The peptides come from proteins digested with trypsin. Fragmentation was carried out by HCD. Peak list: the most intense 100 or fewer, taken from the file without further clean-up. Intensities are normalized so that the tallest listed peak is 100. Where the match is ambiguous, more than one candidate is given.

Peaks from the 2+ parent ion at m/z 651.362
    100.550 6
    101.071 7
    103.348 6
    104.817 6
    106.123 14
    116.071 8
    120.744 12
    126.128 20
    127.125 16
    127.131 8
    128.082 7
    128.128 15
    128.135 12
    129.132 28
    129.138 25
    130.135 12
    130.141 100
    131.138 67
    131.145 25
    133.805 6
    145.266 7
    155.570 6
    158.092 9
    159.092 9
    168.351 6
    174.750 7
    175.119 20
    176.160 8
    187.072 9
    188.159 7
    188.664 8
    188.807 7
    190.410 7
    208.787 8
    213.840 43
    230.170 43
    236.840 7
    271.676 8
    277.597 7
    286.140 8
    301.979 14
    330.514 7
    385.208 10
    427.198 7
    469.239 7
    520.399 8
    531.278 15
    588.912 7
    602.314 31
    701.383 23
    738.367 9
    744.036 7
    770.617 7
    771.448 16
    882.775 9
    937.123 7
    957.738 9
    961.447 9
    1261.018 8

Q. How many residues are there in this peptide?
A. A total of 9 residues.

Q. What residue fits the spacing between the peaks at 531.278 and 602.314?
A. The step is 71.036; alanine (A) has residue mass 71.037 and matches it.

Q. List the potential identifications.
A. [TMT6plex]-WDAVVAQQR
Posterior probability: 95%

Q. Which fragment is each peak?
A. 101.071: imm Q, 126.128: tag reporter, 127.125: tag reporter, 127.131: tag reporter, 128.128: tag reporter, 128.135: tag reporter, 129.132: tag reporter, 129.138: tag reporter, 130.135: tag reporter, 130.141: tag reporter, 131.138: tag reporter, 131.145: tag reporter, 158.092: y1-NH3, 159.092: imm W, 175.119: y1, 230.170: cleaved tag, 286.140: internal-DAV, 385.208: internal-DAVV, 531.278: b2, 602.314: b3, 701.383: b4, 771.448: y7

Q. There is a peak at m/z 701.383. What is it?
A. m/z 701.383 is b4: the first 4 residues (WDAV), charge 1+.

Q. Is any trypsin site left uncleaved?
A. Zero missed sites.

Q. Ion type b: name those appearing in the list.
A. b2, b3 and b4.